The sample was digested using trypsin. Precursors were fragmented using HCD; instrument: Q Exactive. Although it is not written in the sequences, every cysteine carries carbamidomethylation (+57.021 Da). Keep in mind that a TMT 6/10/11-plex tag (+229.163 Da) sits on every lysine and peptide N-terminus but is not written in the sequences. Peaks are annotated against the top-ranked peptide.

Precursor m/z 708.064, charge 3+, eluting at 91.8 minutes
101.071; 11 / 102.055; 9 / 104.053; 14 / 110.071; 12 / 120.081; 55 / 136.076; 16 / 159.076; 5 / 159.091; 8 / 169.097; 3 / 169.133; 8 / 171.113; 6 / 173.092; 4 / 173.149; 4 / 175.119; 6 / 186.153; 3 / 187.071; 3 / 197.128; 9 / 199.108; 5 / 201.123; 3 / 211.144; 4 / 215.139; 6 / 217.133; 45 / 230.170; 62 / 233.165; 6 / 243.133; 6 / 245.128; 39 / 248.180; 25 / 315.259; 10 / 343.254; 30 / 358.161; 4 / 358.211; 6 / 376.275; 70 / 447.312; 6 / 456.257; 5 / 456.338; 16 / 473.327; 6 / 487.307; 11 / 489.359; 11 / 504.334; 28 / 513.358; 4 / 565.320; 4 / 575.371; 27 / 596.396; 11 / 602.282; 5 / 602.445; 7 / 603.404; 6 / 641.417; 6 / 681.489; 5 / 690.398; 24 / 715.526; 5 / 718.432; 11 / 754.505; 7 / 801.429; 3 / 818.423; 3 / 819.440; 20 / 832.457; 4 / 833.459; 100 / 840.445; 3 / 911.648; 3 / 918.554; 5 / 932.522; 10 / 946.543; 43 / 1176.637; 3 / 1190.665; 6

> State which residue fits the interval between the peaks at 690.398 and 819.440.
The observed gap, 129.042, agrees with the residue mass of glutamate (E), 129.043.

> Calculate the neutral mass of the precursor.
It is 2121.170 Da, since (m/z − 1.00728) × 3 gives that value.

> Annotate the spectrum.
immonium Q 101.071
immonium E 102.055
immonium F 120.081
int. DA-28 159.076
int. DA 187.071
int. IP 211.144
int. LE-28 215.139
int. PF-28 217.133
whole tag 230.170
int. LE 243.133
int. PF 245.128
a1 315.259
b1 343.254
int. LED 358.161
int. IPF 358.211
y1 376.275
b2 456.338
y2-17 487.307
y2 504.334
y3 575.371
int. PFLED 602.282
b3 603.404
y4 690.398
b4 718.432
y5-18 801.429
y5 819.440
b5 833.459
a6 918.554
y6 932.522
b6 946.543
y8 1176.637
b8 1190.665

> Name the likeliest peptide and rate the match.
1) LLFDDIPFLEDAQK: 99%

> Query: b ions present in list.
b1, b2, b3, b4, b5, b6 and b8.

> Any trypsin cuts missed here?
Missed sites: 0.

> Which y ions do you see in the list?
y1, y2, y3, y4, y5, y6 and y8.

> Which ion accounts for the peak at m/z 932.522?
The identity of the m/z 932.522 peak is y6: the last 6 residues (LEDAQK), charge 1+.